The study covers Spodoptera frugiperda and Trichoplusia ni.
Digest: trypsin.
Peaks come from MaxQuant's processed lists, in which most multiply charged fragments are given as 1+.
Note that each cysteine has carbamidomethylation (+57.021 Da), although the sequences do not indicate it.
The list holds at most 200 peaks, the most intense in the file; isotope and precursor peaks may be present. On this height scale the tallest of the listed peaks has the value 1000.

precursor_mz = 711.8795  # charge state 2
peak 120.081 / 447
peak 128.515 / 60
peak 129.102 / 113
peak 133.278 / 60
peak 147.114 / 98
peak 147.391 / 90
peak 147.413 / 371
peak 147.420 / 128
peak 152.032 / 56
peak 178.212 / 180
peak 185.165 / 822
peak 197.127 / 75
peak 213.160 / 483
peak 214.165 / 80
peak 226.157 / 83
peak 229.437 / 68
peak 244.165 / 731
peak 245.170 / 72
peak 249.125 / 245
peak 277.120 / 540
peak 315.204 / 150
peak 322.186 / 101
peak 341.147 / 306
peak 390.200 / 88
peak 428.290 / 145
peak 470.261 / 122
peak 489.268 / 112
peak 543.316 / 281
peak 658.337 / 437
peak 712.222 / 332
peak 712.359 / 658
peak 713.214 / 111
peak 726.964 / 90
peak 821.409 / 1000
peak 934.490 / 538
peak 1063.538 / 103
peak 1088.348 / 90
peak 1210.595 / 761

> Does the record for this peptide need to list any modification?
Yes, it bears deamidation on N7.

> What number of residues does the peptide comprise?
It has 12 residues.

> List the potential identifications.
LVFELYN(+0.98)DIAPK
P(correct): 0.99

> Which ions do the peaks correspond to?
120.081 → immonium F
129.102 → y1-H2O
147.114 → y1
185.165 → a2
213.160 → b2
214.165 → b2 13C
226.157 → y2-H2O
244.165 → y2
245.170 → y2 13C
249.125 → int(FE-CO)
277.120 → int(FE)
315.204 → y3
390.200 → int(FEL)
428.290 → y4
489.268 → b4
543.316 → y5
658.337 → y6
821.409 → y7
934.490 → y8
1063.538 → y9
1210.595 → y10

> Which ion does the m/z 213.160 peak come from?
Ion b2 is the peak at m/z 213.160: the first 2 residues (LV), charge 1+.

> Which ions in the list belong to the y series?
y1, y2, y3, y4, y5, y6, y7, y8, y9 and y10.